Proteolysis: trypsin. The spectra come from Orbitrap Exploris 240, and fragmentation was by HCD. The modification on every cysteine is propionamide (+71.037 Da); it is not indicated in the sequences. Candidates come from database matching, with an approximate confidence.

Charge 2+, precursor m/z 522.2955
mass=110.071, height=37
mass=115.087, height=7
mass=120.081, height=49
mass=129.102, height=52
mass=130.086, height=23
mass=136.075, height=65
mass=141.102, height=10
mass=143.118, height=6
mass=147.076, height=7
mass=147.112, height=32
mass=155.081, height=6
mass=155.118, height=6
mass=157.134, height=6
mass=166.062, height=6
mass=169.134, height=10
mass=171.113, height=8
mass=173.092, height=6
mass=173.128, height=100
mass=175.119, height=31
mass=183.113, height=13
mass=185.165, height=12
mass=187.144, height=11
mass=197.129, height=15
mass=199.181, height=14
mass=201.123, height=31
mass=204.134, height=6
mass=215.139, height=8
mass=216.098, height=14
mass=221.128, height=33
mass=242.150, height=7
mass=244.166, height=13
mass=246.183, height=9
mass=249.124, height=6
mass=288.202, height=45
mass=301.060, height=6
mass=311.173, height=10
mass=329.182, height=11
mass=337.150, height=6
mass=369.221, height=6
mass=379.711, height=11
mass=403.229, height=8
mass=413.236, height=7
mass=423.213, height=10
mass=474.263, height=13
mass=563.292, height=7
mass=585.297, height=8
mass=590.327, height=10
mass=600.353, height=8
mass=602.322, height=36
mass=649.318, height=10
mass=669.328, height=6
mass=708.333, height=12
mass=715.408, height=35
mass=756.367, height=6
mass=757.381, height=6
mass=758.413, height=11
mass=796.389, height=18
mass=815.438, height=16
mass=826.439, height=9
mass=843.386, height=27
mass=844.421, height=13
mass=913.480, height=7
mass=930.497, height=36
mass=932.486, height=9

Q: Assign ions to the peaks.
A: 173.128: a2, 175.119: y1, 183.113: b2-18, 201.123: b2, 288.202: y2, 311.173: b3-18, 329.182: b3, 403.229: y3, 413.236: y7-18^2, 474.263: y4, 585.297: y5-17, 602.322: y5, 715.408: y6, 826.439: y7-17, 913.480: y8-17, 930.497: y8

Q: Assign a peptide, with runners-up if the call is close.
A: ISQLQADLR (confidence 0.99)

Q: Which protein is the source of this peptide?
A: Galactosylgalactosylxylosylprotein 3-beta-glucuronosyltransferase 3 (B3gat3, P58158), residues 51 to 59.

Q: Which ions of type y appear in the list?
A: y1, y2, y3, y4, y5, y6 and y8.

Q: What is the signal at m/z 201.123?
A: For m/z 201.123, the assignment is b2: the first 2 residues (IS), charge 1+.

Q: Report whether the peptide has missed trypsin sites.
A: No site was missed.